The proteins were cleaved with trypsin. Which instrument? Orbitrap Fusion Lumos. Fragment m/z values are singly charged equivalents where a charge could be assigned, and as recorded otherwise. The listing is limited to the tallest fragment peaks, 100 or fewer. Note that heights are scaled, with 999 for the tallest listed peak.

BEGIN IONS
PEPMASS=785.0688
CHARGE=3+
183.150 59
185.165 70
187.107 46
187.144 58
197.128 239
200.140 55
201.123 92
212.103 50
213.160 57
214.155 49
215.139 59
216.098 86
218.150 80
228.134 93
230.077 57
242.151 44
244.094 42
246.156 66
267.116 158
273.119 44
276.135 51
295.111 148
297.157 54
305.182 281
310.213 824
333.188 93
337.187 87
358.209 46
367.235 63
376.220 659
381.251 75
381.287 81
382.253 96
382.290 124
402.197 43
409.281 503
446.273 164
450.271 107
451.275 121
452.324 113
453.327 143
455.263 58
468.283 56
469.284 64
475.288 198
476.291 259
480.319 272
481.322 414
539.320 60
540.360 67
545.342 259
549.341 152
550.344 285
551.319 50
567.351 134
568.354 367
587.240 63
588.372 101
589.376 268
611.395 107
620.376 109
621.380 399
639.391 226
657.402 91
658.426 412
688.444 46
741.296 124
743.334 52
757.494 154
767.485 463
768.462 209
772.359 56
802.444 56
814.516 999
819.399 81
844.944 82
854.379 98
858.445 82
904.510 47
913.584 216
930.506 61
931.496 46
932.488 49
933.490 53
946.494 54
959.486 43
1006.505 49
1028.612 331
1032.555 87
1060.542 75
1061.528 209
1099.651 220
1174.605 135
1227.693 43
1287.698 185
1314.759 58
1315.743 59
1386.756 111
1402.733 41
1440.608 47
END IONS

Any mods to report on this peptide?
No, none.

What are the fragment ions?
ion	m/z
y2	246.156
y3	333.188
y4	446.273
y5	545.342
y6	658.426
y7	757.494
y8	814.516
y9	913.584
y10	1028.612
y11	1099.651
b2	295.111
b6	741.296
b7	854.379
b14	1440.608
a2	267.116
int. GAS	216.098
int. IGG	228.134
int. GGAS	273.119

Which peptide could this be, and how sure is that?
MYVSEMIGGASQADVGVLVISAR (prob. 99%)